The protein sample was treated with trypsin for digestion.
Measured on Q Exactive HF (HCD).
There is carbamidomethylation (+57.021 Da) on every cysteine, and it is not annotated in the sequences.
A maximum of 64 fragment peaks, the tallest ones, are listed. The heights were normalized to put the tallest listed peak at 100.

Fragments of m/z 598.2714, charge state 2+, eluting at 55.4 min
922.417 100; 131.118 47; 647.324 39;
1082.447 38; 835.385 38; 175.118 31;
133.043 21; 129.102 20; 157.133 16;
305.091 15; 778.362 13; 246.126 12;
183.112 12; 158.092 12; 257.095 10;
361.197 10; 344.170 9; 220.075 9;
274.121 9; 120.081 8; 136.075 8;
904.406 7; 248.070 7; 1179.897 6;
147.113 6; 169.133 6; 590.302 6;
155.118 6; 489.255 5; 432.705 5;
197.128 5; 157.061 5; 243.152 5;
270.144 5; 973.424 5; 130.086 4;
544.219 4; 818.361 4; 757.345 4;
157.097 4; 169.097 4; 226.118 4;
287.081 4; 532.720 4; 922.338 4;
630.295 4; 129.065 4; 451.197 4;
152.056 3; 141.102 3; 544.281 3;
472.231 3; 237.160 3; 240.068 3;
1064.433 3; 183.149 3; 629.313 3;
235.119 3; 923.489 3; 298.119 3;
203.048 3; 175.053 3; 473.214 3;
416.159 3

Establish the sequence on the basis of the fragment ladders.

The uncharged mass of the precursor at m/z 598.2714 (2+) is 1194.528 Da.

y series, read from the C-terminus, starting from water plus a proton (19.018):
y1 175.118: +156.100 = R
y2 361.197: +186.079 = W
y3 489.255: +128.058 = Q
y4 590.302: +101.047 = T
y5 647.324: +57.022 = G
y6 778.362: +131.038 = M
y7 835.385: +57.023 = G
y8 922.417: +87.032 = S
y9 1082.447: +160.030 = C(+57.02)
What is left from the last y ion to MH+: 113.09 = L/I

The match is the peptide ICSGMGTQWR. Its calculated mass is 1194.527 Da. Caveat: nothing in these steps tells L from I.

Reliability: confident
Annotated peaks:
| m/z | ion |
|---|---|
| 133.043 | immonium C(cam) |
| 158.092 | y1-NH3 |
| 175.118 | y1 |
| 220.075 | int CS-CO |
| 246.126 | a2 |
| 248.070 | int CS |
| 274.121 | b2 |
| 287.081 | int CSG-H2O |
| 305.091 | int CSG |
| 344.170 | y2-NH3 |
| 361.197 | y2 |
| 472.231 | y3-NH3 |
| 473.214 | int GTQW |
| 489.255 | y3 |
| 532.720 | y9-H2O²⁺ |
| 590.302 | y4 |
| 629.313 | y5-H2O |
| 630.295 | y5-NH3 |
| 647.324 | y5 |
| 778.362 | y6 |
| 818.361 | y7-NH3 |
| 835.385 | y7 |
| 904.406 | y8-H2O |
| 922.417 | y8 |
| 1064.433 | y9-H2O |
| 1082.447 | y9 |